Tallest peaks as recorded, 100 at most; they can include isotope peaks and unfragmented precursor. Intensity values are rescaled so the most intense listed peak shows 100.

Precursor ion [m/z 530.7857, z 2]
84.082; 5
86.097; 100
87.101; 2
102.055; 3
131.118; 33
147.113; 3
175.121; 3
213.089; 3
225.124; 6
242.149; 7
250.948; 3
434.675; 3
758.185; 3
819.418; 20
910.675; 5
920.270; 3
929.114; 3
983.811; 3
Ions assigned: none made
Candidates: unknown
Observed mass: 1059.557 Da

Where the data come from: Digestion protease: trypsin. The instrument in this experiment was Q Exactive Plus. Charge deconvolution was applied to those fragments whose charge was readable.